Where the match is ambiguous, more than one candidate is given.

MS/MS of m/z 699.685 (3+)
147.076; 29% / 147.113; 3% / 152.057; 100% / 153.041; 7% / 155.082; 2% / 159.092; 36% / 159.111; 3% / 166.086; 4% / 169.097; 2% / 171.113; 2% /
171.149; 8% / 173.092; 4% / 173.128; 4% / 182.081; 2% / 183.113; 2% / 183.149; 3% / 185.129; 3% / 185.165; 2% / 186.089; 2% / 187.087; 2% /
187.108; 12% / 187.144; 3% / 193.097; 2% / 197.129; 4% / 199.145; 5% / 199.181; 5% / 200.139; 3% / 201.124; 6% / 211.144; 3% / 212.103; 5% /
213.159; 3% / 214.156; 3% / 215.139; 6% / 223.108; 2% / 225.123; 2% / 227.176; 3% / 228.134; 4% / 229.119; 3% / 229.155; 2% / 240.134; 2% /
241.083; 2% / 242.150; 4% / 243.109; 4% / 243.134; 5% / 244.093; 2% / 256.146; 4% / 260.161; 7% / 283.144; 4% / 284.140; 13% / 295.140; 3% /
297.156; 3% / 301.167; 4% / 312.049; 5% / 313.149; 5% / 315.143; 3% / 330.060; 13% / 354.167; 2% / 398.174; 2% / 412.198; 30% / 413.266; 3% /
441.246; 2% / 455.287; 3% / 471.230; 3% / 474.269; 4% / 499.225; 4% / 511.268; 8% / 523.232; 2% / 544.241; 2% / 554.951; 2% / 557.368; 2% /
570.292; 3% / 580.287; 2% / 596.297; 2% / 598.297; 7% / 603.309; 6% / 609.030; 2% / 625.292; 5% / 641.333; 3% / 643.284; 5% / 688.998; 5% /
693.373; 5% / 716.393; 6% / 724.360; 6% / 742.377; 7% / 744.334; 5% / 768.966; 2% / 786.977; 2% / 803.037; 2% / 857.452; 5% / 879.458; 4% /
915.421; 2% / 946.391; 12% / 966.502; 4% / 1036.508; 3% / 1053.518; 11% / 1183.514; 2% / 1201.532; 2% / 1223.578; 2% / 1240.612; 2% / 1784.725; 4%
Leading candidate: VVGGQEATPNTWPWQVSLQ - 0.90
Mods: none
Theoretical neutral mass: 2096.0327 Da
Explained intensity: 32%
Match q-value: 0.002
Protein match: Chymotrypsin-like elastase family member 2A (Cela2a, P05208)
Location: 31-49
Observed mass: 2096.033 Da
Specificity: one end was not made by the enzyme
Assignments: y1 = 147.076, y2 = 260.161, y7 = 857.452, b2 = 199.145, b5 = 441.246, b6 = 570.292, b7 = 641.333, b8 = 742.377, b12 = 1240.612, y2-H2O = 242.150, y2-NH3 = 243.134, b8-H2O = 724.360, b11-H2O = 1036.508, b12-NH3 = 1223.578, a2 = 171.149, int. GGQ = 243.109, int. TPN-H2O = 295.140, int. TPN = 313.149, int. PWQ = 412.198, int. PWQV = 511.268, int. PWQVS = 598.297, immonium W = 159.092

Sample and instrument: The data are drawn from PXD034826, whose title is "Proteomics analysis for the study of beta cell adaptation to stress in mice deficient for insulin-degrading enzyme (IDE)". The sample analysed here came from Mus musculus. Recorded for this sample: strain: NOD; material: pancreatic islets. Digestion protease: trypsin. Tandem mass spectra were obtained on timsTOF. Charge deconvolution was applied to those fragments whose charge was readable.